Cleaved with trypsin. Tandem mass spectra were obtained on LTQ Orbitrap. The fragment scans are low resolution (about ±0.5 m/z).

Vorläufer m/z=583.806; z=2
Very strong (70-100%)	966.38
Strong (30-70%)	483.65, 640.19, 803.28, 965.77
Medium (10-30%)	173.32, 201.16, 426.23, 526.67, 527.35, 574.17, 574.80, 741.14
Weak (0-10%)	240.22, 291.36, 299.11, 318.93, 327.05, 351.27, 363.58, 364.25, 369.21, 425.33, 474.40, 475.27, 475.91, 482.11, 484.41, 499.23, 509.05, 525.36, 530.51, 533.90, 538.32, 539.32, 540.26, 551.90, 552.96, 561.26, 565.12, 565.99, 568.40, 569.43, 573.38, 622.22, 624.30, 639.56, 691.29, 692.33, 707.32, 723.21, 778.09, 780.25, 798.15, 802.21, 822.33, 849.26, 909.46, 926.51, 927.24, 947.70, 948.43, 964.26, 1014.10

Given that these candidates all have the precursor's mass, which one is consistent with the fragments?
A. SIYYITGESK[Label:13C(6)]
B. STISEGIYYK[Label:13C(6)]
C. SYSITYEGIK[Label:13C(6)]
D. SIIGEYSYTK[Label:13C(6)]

Candidate A, SIYYITGESK[Label:13C(6)]. Number of matched b and y ions: 15 for A, 4 for B, 3 for C and 5 for D.

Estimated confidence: almost certain
Peak identities: 966.38: y8; 483.65: y8++; 640.19: y6 or b5; 803.28: y7; 527.35: y5 or b4; 426.23: y4; 574.80: p-H2O++; 741.14: b6; 201.16: b2; 927.24: b8; 723.21: b6-H2O; 364.25: b3; 240.22: y2; 948.43: y8-H2O; 798.15: b7; 369.21: y3; 499.23: a4; 909.46: b8-H2O